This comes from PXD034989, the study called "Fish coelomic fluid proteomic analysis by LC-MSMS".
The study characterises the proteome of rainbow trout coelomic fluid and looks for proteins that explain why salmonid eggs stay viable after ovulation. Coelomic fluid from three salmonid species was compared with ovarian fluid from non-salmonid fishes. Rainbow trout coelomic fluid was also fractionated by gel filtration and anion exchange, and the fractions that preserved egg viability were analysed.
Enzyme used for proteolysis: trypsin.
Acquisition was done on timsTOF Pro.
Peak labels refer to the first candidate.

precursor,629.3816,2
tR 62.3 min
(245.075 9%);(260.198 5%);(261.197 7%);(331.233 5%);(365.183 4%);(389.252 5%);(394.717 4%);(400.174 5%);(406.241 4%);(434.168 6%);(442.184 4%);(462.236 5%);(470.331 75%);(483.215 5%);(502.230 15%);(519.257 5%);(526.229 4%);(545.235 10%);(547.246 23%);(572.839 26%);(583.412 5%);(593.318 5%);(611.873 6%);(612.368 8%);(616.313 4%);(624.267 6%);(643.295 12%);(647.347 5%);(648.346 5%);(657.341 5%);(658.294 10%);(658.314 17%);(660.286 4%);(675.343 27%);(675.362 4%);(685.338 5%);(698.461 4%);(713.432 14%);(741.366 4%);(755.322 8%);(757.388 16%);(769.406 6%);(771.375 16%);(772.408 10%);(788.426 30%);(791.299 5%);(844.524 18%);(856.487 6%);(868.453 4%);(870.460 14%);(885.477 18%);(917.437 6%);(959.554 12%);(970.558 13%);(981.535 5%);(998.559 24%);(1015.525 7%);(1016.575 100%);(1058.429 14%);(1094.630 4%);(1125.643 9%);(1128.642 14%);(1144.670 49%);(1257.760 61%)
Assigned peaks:
y2	260.20
y4	470.33
y5	583.41
y7	844.52
y8	959.55
y9	1016.58
y10	1144.67
y10^2	572.84
b6	675.34
b7	788.43
b7^2	394.72
b8	885.48
b9	998.56
b6-NH3	658.31
b8-NH3	868.45
b9-NH3	981.54
b10-NH3	1094.63
a6	647.35
internal GDFN	434.17
Ranked matches:
1) LKGDFNLPLIK, 99%
PTMs: none; Chemical formula: C60H100N14O15; Monoisotopic mass: 1256.7493 Da; Error: -0.5 ppm; Measured neutral mass: 1256.749 Da; Order taken from the database: F5-N6, I10-K11